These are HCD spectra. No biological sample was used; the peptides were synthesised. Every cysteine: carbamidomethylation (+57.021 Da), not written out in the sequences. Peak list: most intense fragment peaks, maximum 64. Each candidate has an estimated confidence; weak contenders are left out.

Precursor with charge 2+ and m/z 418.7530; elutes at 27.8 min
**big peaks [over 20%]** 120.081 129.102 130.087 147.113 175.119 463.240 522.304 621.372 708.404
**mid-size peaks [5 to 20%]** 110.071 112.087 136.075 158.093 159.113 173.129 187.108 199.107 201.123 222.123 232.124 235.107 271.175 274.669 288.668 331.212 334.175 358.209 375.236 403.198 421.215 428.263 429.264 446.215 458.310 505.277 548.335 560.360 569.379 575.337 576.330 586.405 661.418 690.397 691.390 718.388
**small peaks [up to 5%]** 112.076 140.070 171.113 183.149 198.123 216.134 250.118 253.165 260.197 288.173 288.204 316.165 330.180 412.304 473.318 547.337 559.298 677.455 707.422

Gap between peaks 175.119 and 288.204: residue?
The step is 113.085; leucine or isoleucine (L/I) has residue mass 113.084 and matches it.

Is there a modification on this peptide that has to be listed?
No modification to report.

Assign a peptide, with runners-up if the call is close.
KSVFSIR (99%)

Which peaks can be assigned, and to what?
| m/z | ion |
|---|---|
| 112.09 | immonium R-NH3 |
| 120.08 | immonium F |
| 158.09 | y1-NH3 |
| 175.12 | y1 |
| 198.12 | b2-H2O |
| 199.11 | b2-NH3 |
| 216.13 | b2 |
| 271.18 | y2-NH3 |
| 288.20 | y2 |
| 316.17 | internal-SVF-H2O |
| 334.18 | internal-SVF |
| 358.21 | y3-NH3 |
| 375.24 | y3 |
| 505.28 | y4-NH3 |
| 522.30 | y4 |
| 621.37 | y5 |
| 690.40 | y6-H2O |
| 708.40 | y6 |

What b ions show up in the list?
b2.

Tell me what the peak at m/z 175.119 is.
That peak, m/z 175.119, is y1: the last residue (R), charge 1+.

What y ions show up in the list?
y1, y2, y3, y4, y5 and y6.

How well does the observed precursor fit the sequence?
Calculation gives m/z 418.7531, hence an error of -0.2 ppm.